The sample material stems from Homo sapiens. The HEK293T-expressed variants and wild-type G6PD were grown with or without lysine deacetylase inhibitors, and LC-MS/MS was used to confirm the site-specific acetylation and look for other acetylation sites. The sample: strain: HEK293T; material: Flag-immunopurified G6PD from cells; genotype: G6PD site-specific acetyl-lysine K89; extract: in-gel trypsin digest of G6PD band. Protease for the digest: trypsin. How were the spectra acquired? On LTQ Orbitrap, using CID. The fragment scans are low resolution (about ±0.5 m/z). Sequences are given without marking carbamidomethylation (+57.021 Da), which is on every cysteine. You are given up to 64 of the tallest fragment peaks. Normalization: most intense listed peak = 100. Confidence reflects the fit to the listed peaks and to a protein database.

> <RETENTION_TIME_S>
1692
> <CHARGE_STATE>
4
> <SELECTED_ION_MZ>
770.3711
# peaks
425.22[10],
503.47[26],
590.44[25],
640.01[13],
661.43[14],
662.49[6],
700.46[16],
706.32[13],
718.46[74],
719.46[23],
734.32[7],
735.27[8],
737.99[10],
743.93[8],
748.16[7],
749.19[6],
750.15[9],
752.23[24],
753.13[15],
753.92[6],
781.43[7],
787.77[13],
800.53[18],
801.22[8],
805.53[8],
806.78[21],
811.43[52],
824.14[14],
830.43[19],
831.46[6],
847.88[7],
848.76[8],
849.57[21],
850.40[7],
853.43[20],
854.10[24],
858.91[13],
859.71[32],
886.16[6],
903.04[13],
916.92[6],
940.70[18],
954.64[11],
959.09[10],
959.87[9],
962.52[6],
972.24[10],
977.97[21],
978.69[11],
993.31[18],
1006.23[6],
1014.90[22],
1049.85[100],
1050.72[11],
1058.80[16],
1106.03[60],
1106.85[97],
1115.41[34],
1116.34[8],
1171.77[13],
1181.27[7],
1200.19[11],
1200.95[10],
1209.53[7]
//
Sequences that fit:
1. EELFQGDAFHQSDTHIFIIMGASGDLAK selected as M+1, medium
2. EELFQGDAFHQ[Deamidated]SDTHIFIIMGASGDLAK, very low
3. EELFQ[Deamidated]GDAFHQSDTHIFIIMGASGDLAK, very low
From protein: Glucose-6-phosphate 1-dehydrogenase (G6PD, P11413); Precursor neutral mass: 3077.455 Da (M+1 peak)
Identified fragments under the best match:
- 503.47: y5
- 590.44: y6
- 661.43: y7
- 718.46: y8
- 849.57: y9
- 962.52: y10
- 811.43: y23+++
- 854.10: y24+++
- 903.04: y25+++
- 1058.80: b18++
- 706.32: b18+++
- 1115.41: b19++
- 1209.53: b21++
- 806.78: b21+++
- 830.43: b22+++
- 1049.85: b18-H2O++
- 1171.77: b20-H2O++
- 1200.19: b21-H2O++
- 787.77: y15++ or b20+++
- 662.49: y7 M+1
- 719.46: y8 M+1
- 850.40: y9 M+1